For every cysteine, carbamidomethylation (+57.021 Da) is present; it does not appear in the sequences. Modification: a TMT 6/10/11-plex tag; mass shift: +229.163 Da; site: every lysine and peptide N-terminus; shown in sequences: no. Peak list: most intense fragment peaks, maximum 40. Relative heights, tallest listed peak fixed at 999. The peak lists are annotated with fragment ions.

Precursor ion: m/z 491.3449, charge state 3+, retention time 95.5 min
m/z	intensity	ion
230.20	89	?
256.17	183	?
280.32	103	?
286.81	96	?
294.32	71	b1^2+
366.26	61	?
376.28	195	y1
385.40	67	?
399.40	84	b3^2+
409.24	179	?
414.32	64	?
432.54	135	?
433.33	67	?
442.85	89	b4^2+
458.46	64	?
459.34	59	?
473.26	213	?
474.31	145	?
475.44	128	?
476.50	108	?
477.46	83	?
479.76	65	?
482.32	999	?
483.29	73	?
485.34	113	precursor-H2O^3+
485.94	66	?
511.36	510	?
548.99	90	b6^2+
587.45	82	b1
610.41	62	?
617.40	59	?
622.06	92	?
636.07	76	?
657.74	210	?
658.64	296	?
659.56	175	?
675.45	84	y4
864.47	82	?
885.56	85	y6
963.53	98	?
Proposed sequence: KPISIVK (confidence 45%); else KPLSLVK (confidence 45%)
The sequence fits with Ile and with Leu.
Neutral mass: 1471.013 Da

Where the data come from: Derived from Homo sapiens. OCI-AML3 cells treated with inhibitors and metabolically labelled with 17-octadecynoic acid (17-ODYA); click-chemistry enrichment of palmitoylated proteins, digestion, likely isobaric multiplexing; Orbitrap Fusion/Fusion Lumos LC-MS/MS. The sample: strain: OCI-AML3; material: cells. Digestion: trypsin. These are CID spectra. Expect fragment mass errors of up to 0.5 m/z.